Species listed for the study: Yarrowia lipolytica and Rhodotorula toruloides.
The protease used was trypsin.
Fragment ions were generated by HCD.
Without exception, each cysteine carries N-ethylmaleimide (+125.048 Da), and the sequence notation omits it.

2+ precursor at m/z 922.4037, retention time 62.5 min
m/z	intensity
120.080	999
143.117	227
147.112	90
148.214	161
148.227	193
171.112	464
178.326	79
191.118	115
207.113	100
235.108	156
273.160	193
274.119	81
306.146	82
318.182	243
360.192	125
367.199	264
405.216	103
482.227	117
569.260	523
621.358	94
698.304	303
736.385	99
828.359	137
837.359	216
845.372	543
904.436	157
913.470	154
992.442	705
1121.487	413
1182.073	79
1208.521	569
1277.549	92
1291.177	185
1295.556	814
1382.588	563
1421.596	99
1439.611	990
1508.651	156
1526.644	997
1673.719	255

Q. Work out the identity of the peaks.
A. 120.080 immonium F | 1526.644 y14 | 1439.611 y13 | 1295.556 y11 | 992.442 y8 | 1208.521 y10 | 1382.588 y12 | 845.372 y7 | 569.260 y5 | 171.112 b2 | 1121.487 y9 | 698.304 y6 | 367.199 y3 | 1673.719 y15 | 318.182 b3 | 143.117 a2 | 837.359 y15(2+) | 1508.651 y14-18 | 235.108 int(FS) | 828.359 y15-18(2+) | 482.227 y4 | 405.216 b4 | 207.113 int(FS-28) | 1421.596 y13-18 | 1277.549 y11-18 | 147.112 y1 | 306.146 int(AFS)

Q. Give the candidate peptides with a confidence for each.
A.
1) VAFSGSSSEFFESDGYK (99%)

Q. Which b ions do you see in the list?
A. b2, b3 and b4.

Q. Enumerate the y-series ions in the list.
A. y1, y3, y4, y5, y6, y7, y8, y9, y10, y11, y12, y13, y14 and y15.